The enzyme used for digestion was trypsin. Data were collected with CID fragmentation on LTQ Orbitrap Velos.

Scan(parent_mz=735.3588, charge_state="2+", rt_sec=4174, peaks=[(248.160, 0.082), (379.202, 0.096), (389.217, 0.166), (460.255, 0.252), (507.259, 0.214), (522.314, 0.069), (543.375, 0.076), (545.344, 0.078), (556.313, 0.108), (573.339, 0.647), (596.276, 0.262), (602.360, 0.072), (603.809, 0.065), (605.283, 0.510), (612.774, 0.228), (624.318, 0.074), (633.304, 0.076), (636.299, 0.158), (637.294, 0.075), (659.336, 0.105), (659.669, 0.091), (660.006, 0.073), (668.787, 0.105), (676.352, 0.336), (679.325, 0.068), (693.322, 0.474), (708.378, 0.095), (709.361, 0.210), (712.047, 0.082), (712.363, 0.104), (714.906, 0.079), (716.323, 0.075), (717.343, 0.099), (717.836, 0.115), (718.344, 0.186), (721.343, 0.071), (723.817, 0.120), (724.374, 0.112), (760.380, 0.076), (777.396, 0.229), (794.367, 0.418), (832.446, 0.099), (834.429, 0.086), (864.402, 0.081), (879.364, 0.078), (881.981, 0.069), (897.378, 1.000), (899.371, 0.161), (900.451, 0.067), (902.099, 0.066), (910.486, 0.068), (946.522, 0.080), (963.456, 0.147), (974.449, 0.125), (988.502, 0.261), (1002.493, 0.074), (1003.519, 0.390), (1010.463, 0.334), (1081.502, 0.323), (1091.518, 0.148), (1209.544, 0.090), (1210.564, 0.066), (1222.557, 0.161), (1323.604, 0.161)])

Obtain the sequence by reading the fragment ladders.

Charge 2+ and m/z 735.3588 put the neutral mass of the precursor at 1468.703 Da.

From a start of water plus a proton (19.018), the y ions read from the C-terminal end:
y2 248.160: +229.142 = a gap that could be K + T
y3 379.202: +131.042 = M
y4 507.259: +128.057 = Q
y5 636.299: +129.040 = E
y6 693.322: +57.023 = G
y7 794.367: +101.045 = T
y8 897.378: +103.011 = C
y9 1010.463: +113.085 = L/I
y10 1081.502: +71.039 = A
Last y -> MH+ (whole peptide): 388.21 = a gap that this step does not resolve

b ladder as read from the N-terminus, with a proton (1.007) as the base:
b 389.217: +388.210 = a gap that this step does not resolve
b 460.255: +71.038 = A
b 573.339: +113.084 = L/I
b 676.352: +103.013 = C
b 777.396: +101.044 = T
b 963.456: +186.060 = a gap that could be W, or A + D, or E + G
b 1091.518: +128.062 = Q
b 1222.557: +131.039 = M
b 1323.604: +101.047 = T
Going from the last b ion to the whole peptide (MH+ minus water): 128.10 = K

So far the sequence reads [388.210]ALCTGEQMTK, with masses in place of the unread parts. L = Leu or Ile.

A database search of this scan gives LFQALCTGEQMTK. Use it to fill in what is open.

- LFQ: calculated 388.211, observed 388.210
The peptide's calculated mass is 1468.705 Da.

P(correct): 99%
Explained peaks: 897.38: y8 | 573.34: b5 | 605.28: y11++ | 693.32: y6 | 794.37: y7 | 676.35: b6 | 1010.46: y9 | 1081.50: y10 | 596.28: y11-H2O++ | 460.26: b4 | 777.40: b7 | 507.26: y4 | 389.22: b3 | 1323.60: b12 | 1222.56: b11 | 636.30: y5 | 1091.52: b10 | 963.46: b9 | 556.31: b5-NH3 | 379.20: y3 | 248.16: y2 | 545.34: a5 | 879.36: y8-H2O